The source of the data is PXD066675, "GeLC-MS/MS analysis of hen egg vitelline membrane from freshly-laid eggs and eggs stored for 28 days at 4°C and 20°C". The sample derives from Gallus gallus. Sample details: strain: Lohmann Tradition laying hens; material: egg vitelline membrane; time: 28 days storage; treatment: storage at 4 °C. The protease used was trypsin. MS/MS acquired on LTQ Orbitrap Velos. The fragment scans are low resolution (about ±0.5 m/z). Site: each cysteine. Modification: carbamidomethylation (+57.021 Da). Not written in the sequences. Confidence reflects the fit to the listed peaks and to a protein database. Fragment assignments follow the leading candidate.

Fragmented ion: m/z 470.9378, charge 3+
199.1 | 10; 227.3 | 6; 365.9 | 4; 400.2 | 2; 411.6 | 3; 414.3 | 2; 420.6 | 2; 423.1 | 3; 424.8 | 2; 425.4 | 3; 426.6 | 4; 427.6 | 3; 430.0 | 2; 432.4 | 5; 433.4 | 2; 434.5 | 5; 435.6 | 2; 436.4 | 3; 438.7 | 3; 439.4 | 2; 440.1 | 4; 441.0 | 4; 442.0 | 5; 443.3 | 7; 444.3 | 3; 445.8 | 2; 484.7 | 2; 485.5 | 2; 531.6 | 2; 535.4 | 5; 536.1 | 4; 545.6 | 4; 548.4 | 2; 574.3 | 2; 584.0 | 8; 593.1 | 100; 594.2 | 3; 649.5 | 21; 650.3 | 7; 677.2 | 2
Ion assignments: y9++ 535.4, y10++ 593.1, y11++ 649.5, b2 227.3, b4 443.3, a2 199.1
Top candidate: LLDTYKFAALQK - 0.99
Modifications: none
Molecular formula: C67H107N15O18
Calculated mass: 1409.7919 Da
Bonds covered: 4 of 11
Stretches of unproven order: Y5-K12